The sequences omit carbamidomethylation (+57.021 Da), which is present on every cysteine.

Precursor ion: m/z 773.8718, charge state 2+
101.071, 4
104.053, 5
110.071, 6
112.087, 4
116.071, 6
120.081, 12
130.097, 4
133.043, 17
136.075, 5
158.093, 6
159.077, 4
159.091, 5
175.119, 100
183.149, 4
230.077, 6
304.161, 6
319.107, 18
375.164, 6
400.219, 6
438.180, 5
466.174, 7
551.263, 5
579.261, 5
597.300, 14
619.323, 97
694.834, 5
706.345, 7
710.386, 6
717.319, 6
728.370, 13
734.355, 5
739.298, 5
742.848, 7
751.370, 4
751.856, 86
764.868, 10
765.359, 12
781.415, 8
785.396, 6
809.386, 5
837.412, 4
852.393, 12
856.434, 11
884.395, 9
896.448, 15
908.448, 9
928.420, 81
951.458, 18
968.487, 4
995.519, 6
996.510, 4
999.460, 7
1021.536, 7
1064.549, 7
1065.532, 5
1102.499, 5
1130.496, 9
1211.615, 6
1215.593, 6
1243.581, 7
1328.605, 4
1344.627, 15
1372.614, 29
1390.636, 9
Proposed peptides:
1. TGCFIVIDAMLER with a sodium ion in place of a proton (+21.982 Da) (unlocalised) (0.90)
Peaks accounted for:
  175.119 y1
  304.161 y2
  619.323 y5
  968.487 y8
  694.834 y11^2
  159.077 b2
  319.107 b3
  466.174 b4
  579.261 b5
  928.420 b8
  999.460 b9
  1130.496 b10
  1243.581 b11
  1372.614 b12
  158.093 y1-NH3
  400.219 y3-NH3
  739.298 y6-NH3
  852.393 y7-NH3
  951.458 y8-NH3
  1064.549 y9-NH3
  1211.615 y10-NH3
  438.180 a4
  551.263 a5
  1102.499 a10
  1215.593 a11
  1344.627 a12
  764.868 p-H2O^2
  765.359 p-NH3^2
  104.053 imm M
  112.087 imm R-NH3
  120.081 imm F
  133.043 imm C(cam)

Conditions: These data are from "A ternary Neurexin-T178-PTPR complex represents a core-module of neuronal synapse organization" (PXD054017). Organisms in this study: Mus musculus and Rattus norvegicus. Proteolytic enzyme: trypsin.